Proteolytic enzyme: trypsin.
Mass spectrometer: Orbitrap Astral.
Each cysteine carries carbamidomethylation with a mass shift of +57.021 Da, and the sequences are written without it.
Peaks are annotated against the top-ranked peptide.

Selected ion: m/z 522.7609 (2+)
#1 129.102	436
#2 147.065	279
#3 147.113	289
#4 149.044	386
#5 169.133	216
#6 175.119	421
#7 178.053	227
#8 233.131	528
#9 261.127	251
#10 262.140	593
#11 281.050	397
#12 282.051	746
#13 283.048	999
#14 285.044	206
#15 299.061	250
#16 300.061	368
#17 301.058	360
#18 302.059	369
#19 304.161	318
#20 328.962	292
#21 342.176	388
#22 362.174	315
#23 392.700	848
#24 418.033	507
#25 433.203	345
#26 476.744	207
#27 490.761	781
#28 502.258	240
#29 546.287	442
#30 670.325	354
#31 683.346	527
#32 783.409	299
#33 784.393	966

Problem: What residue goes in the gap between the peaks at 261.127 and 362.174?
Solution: The gap comes to 101.047. The residue that fits is threonine (T), residue mass 101.048.

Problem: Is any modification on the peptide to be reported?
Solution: Yes. Modification entry: oxidation on M1.

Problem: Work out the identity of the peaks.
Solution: 175.119 -> y1 +R, 304.161 -> y2 +E, 433.203 -> y3 +E, 546.287 -> y4 +I, 683.346 -> y5 +H, 342.176 -> y5++, 784.393 -> y6 +T, 392.700 -> y6++, 261.127 -> b2 +M[Oxidation]L, 362.174 -> b3 +T, 233.131 -> a2, 490.761 -> parent-CH4SO++

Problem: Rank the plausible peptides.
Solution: M[Oxidation]LTHIEER, firm, 99%